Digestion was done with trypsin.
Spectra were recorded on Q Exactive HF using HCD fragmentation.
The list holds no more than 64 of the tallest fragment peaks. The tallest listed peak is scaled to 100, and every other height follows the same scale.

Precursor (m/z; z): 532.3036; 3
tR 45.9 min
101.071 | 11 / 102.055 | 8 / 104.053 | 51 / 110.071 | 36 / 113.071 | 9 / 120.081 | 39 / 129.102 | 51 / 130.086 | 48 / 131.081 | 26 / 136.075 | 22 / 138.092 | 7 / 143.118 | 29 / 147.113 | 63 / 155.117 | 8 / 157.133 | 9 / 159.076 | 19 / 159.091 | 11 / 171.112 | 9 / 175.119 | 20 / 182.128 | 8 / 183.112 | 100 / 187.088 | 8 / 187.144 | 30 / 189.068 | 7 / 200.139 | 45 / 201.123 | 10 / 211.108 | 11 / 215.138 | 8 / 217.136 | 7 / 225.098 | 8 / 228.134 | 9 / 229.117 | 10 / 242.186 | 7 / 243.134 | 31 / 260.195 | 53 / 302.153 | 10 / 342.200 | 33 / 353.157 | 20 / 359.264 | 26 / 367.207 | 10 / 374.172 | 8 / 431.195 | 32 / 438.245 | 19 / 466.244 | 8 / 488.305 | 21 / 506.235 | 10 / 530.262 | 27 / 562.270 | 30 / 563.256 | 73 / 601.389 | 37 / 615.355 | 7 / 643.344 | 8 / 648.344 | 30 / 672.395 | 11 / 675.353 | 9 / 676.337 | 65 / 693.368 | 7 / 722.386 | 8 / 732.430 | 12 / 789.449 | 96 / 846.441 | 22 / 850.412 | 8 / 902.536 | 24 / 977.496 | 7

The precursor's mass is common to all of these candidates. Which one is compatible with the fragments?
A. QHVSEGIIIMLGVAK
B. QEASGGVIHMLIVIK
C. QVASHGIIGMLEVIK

C - QVASHGIIGMLEVIK. Matched b and y fragment ions: 1 for A, 3 for B and 10 for C.

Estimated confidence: confident
Marked peaks: 101.07 [a1], 102.06 [imm. E], 104.05 [imm. M], 110.07 [imm. H], 129.10 [y1-H2O], 130.09 [y1-NH3], 131.08 [int. AS-CO], 143.12 [int. VA-CO], 147.11 [y1], 159.08 [int. AS], 171.11 [int. VA], 189.07 [int. GM], 200.14 [a2], 201.12 [int. EV-CO], 211.11 [b2-NH3], 215.14 [int. LE-CO], 225.10 [int. SH], 228.13 [b2], 229.12 [int. EV], 242.19 [y2-H2O], 243.13 [int. LE], 260.20 [y2], 302.15 [int. IGM], 342.20 [int. LEV], 353.16 [int. ASHG], 359.26 [y3], 374.17 [int. MLE], 431.20 [int. GMLE], 488.31 [y4], 506.24 [b5-NH3], 562.27 [b6-H2O], 563.26 [b6-NH3], 601.39 [y5], 675.35 [b7-H2O], 676.34 [b7-NH3], 693.37 [b7], 732.43 [y6], 789.45 [y7], 846.44 [b9-NH3], 902.54 [y8]